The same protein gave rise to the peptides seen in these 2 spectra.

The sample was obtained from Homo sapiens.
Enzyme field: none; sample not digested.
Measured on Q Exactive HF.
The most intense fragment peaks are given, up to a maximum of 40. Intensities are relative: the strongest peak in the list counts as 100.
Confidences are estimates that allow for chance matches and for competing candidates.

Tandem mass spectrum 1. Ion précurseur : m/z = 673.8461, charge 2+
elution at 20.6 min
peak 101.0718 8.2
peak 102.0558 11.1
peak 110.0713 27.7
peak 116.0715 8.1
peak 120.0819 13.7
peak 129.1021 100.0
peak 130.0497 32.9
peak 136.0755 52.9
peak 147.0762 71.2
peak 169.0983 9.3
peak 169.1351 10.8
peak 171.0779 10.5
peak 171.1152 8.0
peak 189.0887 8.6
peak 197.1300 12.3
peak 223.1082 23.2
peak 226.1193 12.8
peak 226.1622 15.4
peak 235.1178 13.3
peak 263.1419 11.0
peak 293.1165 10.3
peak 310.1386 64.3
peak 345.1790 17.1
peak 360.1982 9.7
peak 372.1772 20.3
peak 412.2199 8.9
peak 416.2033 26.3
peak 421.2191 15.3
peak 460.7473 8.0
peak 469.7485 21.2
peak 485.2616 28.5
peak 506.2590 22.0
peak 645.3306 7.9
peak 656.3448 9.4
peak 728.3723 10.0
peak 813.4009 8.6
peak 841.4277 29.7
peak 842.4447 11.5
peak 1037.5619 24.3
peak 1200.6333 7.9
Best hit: PHHIPTSAPVYQ, 99%
Assignments:
147.0762 y(1)
310.1386 y(2)
506.2590 y(4)
235.1178 b(2)
372.1772 b(3)
485.2616 b(4)
841.4277 b(8)
421.2191 b(8)^2
469.7485 b(9)^2
1037.5619 b(10)
1200.6333 b(11)
130.0497 y(1)-NH3
293.1165 y(2)-NH3
412.2199 b(8)-H2O^2
460.7473 b(9)-H2O^2
169.0983 internal AP
169.1351 internal PV-CO
171.0779 internal TS-H2O
189.0887 internal TS
197.1300 internal PV
101.0718 immonium Q
110.0713 immonium H
136.0755 immonium Y

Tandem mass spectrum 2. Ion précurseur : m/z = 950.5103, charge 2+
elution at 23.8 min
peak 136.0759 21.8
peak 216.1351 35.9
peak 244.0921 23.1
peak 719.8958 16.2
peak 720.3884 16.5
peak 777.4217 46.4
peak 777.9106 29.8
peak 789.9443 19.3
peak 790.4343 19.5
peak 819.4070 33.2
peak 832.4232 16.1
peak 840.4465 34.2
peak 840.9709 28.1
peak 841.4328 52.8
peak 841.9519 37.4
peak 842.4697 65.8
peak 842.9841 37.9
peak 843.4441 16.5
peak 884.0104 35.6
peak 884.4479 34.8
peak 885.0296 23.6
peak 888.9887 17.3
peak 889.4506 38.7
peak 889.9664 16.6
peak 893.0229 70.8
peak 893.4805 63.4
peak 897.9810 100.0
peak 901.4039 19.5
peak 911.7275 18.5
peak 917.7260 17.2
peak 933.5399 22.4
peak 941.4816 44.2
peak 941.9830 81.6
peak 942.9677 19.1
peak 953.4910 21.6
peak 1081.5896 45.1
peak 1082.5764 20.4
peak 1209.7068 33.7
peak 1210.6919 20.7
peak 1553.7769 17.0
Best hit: DTPELQRIKKTQDQIS, 99%
Assignments:
819.4070 y(7)
842.4697 y(14)^2
953.4910 b(8)
1081.5896 b(9)
1209.7068 b(10)
719.8958 b(12)^2
777.4217 b(13)^2
841.4328 b(14)^2
897.9810 b(15)^2
832.4232 b(14)-H2O^2
888.9887 b(15)-H2O^2
889.4506 b(15)-NH3^2
941.4816 precursor-H2O^2
941.9830 precursor-NH3^2

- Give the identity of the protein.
  LIM and SH3 domain protein 1 (LASP1, Q14847).

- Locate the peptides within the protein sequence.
  DTPELQRIKKTQDQIS (103-118), PHHIPTSAPVYQ (161-172).

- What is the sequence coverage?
  Coverage by residue: 28 of 261 (11%).